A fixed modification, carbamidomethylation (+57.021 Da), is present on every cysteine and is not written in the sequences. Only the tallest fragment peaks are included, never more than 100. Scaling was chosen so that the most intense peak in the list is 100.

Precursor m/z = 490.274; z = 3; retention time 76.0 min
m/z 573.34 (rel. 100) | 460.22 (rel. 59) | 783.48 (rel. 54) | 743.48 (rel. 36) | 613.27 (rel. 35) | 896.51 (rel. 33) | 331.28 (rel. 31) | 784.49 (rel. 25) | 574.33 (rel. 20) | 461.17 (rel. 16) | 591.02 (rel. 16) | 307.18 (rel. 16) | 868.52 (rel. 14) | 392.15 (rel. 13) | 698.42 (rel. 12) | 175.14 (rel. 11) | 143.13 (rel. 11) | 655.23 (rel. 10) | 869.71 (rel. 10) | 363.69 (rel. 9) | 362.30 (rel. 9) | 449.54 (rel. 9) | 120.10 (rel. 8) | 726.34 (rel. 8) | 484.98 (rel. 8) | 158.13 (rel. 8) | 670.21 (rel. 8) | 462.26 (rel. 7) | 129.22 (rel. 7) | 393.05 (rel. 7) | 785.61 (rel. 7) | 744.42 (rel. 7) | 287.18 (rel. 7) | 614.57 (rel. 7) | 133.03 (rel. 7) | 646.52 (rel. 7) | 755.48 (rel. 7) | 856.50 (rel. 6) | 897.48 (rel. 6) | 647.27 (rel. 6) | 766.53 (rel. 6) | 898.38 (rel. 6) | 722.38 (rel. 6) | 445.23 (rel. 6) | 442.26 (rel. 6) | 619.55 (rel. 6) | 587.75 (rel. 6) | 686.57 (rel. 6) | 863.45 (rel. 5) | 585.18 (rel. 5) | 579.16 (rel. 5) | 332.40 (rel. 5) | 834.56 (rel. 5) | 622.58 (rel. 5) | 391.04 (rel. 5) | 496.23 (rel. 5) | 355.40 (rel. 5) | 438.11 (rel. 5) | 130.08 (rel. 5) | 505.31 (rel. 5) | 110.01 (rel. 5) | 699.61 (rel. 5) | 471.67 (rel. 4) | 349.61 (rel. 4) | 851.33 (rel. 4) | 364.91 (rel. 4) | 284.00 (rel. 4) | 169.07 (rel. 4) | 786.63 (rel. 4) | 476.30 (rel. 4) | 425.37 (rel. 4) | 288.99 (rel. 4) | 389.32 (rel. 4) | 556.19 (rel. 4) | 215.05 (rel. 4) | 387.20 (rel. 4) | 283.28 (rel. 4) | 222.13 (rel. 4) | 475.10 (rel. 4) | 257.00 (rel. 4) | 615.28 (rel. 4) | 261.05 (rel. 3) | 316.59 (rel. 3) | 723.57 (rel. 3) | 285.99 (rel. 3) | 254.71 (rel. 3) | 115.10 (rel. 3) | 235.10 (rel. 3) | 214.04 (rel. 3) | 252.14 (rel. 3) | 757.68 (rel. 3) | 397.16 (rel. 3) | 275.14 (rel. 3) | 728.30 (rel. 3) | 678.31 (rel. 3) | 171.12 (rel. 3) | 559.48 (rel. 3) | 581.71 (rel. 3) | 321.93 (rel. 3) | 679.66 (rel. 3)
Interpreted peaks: 133.03 a1 | 175.14 y1 | 307.18 b5^2 | 331.28 y3 | 392.15 b7^2 | 442.26 y4-H2O | 445.23 b3 | 460.22 y4 | 461.17 y4 isotope | 573.34 y5 | 574.33 y5 isotope | 591.02 y11^2 | 613.27 b5 | 655.23 y12^2 | 698.42 a6 | 726.34 b6 | 743.48 y7 | 744.42 y7 isotope | 783.48 b7 | 784.49 b7 isotope | 856.50 y8 | 868.52 a8 | 896.51 b8 | 897.48 b8 isotope
Candidate: CQRPALGLLEGVR [0.99]
Elemental formula: C62H109N21O18S | Calculated monoisotopic mass: 1467.7980 Da | Explained intensity: 59% | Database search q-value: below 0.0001 | Protein: E3 ubiquitin-protein ligase TRIM58 (TRIM58, Q8NG06) | Position in protein: 240-252 | Measured neutral mass: 1467.800 Da

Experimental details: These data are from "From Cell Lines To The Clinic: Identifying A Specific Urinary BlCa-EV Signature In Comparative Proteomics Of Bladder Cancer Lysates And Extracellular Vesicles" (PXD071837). The biological material was derived from Homo sapiens. Proteins were subjected to digestion with trypsin. Mass spectrometer Orbitrap Eclipse, fragmentation HCD. The fragment scans are low resolution (about ±0.5 m/z).